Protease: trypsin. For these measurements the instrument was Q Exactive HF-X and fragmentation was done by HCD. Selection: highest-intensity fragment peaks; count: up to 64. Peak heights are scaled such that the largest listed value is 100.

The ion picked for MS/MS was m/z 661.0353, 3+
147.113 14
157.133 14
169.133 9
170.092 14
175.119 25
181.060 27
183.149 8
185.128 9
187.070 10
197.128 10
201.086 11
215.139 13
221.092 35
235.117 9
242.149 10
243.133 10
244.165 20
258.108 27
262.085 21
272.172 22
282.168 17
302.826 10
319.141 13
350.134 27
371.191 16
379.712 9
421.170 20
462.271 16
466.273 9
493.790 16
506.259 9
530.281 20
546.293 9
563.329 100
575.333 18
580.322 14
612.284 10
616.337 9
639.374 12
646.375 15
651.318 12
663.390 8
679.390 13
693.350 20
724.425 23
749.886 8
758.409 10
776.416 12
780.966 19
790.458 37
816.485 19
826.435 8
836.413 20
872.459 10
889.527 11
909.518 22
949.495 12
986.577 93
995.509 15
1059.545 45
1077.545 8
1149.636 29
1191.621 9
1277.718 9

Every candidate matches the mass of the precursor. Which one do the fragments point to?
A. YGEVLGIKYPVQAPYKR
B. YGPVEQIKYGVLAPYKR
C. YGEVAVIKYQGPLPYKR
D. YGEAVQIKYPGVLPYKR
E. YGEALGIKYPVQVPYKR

E
Counting the matched b and y ions gives 9 for A, 7 for B, 9 for C, 11 for D and 22 for E.

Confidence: almost certain
Matched peaks: 157.133 int AL-CO, 169.133 int PV-CO, 175.119 y1, 185.128 int AL, 187.070 int GE, 197.128 int PV, 201.086 int EA, 221.092 b2, 242.149 int ALG, 258.108 int GEA, 282.168 y4++, 350.134 b3, 371.191 int GEAL, 421.170 b4, 462.271 int GIKY, 466.273 y3, 493.790 y8++, 563.329 y4, 575.333 y9++, 639.374 y10++, 724.425 y12++, 758.409 b14++, 780.966 y13++, 790.458 y6, 816.485 y14++, 889.527 y7, 909.518 y16++, 986.577 y8, 995.509 b9, 1149.636 y9, 1191.621 b11, 1277.718 y10